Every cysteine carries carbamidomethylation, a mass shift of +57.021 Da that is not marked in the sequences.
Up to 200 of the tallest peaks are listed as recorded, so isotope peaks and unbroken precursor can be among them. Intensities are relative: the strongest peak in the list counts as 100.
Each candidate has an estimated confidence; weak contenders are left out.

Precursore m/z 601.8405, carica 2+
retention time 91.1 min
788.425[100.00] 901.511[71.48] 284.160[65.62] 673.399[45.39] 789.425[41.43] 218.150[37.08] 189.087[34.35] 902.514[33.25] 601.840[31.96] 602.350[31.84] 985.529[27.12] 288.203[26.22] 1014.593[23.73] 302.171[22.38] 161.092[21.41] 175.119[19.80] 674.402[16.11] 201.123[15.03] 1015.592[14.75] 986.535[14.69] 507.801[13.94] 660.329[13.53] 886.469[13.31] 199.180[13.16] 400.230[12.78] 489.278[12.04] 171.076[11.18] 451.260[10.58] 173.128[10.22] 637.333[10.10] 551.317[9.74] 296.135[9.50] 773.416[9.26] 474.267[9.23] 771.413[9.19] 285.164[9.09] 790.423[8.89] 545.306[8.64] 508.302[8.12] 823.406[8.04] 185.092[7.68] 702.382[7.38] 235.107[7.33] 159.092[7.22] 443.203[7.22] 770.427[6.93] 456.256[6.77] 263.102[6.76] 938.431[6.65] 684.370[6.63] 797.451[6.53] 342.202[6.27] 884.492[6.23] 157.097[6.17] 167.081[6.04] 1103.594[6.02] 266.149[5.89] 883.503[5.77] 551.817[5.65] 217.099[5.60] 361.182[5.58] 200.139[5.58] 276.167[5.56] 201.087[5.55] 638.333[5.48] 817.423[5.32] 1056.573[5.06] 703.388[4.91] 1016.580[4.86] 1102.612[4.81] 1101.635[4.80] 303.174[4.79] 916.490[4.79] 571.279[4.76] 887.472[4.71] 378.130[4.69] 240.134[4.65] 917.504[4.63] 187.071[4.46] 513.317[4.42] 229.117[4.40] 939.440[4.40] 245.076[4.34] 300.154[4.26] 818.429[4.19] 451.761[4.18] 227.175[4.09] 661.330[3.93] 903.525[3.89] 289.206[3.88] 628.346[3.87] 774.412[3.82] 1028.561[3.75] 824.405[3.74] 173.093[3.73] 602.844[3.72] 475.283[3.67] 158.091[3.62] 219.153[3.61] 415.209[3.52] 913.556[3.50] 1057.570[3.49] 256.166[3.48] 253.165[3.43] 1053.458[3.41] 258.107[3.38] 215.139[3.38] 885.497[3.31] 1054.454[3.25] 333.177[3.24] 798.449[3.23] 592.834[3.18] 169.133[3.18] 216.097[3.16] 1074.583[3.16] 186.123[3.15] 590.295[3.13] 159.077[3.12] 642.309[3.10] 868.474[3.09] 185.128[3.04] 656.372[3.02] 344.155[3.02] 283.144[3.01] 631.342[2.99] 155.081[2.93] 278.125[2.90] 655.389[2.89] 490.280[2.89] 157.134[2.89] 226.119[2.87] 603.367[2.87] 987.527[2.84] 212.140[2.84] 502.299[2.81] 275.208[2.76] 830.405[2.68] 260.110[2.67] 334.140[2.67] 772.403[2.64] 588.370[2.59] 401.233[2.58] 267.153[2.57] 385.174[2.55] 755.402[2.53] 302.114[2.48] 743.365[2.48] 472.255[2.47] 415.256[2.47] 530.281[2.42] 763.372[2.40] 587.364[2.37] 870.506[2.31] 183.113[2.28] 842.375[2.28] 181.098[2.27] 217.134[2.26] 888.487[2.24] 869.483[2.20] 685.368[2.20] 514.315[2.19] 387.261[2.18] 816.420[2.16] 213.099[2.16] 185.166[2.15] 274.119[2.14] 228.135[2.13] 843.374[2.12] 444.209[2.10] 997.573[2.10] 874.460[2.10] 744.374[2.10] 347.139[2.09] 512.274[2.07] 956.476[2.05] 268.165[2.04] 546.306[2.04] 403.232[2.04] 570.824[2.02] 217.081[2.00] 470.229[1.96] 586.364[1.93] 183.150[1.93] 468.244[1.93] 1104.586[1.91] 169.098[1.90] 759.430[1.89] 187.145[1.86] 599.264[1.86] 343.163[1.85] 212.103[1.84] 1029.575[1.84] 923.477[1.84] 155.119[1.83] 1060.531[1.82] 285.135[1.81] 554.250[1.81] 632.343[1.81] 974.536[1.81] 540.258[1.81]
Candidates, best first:
1. TSLLDAIRDAK, probability 0.99
Mods: none; Elemental formula: C51H91N15O18; Mass error: -0.2 ppm; Intensity explained: 57%; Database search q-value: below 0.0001; Protein's organism: Ruegeria pomeroyi; Observed mass: 1201.666 Da; Residues whose order the peaks leave open: A6-I7
Annotation:
  788.425 y7
  901.511 y8
  284.160 b3-H2O
  673.399 y6
  789.425 y7 M+1
  218.150 y2
  189.087 b2
  902.514 y8 M+1
  601.840 prec^2+
  985.529 b9
  1014.593 y9
  302.171 b3
  161.092 a2
  674.402 y6 M+1
  201.123 y2-NH3
  1015.592 y9 M+1
  986.535 b9 M+1
  507.801 y9^2+
  199.180 int LL-CO
  489.278 y4
  171.076 b2-H2O
  451.260 y8^2+
  551.317 y10^2+
  285.164 b3-H2O M+1
  790.423 y7 M+2
  508.302 y9^2+ M+1
  456.256 int DAIR
  342.202 int LLD
  884.492 y8-NH3
  883.503 y8-H2O
  551.817 y10^2+ M+1
  200.139 y2-H2O
  1056.573 b10
  1101.635 y10
  303.174 b3 M+1
  187.071 int DA
  229.117 int LD
  300.154 int LDA
  451.761 y8^2+ M+1
  227.175 int LL
  903.525 y8 M+2
  219.153 y2 M+1
  1057.570 b10 M+1
  885.497 y8-NH3 M+1
  333.177 y3
  592.834 prec-H2O^2+
  185.128 int AI
  656.372 y6-NH3
  655.389 y6-H2O
  490.280 y4 M+1
  157.134 int AI-CO
  472.255 y4-NH3
  415.256 b4
  530.281 b5
  870.506 b8
  387.261 a4
  997.573 y9-NH3
  512.274 b5-H2O
Another precursor seems to contribute: ASHFPFTEPSAEVDIR [z=3] - b2 159.077, y1 175.119, y2 288.203, b3 296.135, y3 403.232, b4 443.203, y4 502.299, b5 540.258, y5 631.342, y6 702.382, y8 886.469

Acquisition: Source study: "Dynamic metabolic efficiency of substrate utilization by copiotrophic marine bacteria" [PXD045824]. Organisms in this study: Alteromonas macleodii and Ruegeria pomeroyi DSS-3. The sample: strain: DSS-3; material: cells; medium: glucose + acetate. The proteins underwent trypsin digestion. Data were collected on Orbitrap Fusion.